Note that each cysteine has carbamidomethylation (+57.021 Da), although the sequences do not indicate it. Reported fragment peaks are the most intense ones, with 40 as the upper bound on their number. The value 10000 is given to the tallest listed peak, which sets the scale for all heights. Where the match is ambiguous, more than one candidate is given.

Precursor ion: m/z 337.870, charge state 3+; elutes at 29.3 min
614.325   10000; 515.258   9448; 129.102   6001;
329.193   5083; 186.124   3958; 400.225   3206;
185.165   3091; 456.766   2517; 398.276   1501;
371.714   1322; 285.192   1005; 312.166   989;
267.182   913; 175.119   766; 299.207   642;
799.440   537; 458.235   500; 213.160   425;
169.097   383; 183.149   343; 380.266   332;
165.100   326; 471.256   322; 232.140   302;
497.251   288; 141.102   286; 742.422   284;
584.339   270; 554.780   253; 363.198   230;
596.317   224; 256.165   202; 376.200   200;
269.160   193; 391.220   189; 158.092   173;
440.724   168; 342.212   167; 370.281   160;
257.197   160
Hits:
1) VLGKVGEPGR, 0.99
Molecular formula: C44H78N14O13
Bonds covered: 9 of 9
Protein match: U5 small nuclear ribonucleoprotein TSSC4 (TSSC4, Q9Y5U2)
Position in protein: 231-240
Residues whose order the peaks leave open: none
Peaks accounted for: {"175.119": "y1+", "232.140": "y2+", "329.193": "y3+", "165.100": "y3++", "458.235": "y4+", "515.258": "y5+", "614.325": "y6+", "742.422": "y7+", "371.714": "y7++", "799.440": "y8+", "400.225": "y8++", "456.766": "y9++", "213.160": "b2+", "398.276": "b4+", "342.212": "b7++", "158.092": "y1-NH3+", "312.166": "y3-NH3+", "497.251": "y5-H2O+", "596.317": "y6-H2O+", "363.198": "y7-NH3++", "391.220": "y8-H2O++", "380.266": "b4-H2O+", "185.165": "a2+", "370.281": "a4+", "186.124": "internal GK", "285.192": "internal GKV", "299.207": "internal LGK"}

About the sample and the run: Sample species: Homo sapiens. The peptides result from digestion with trypsin. Fragmentation was done with HCD.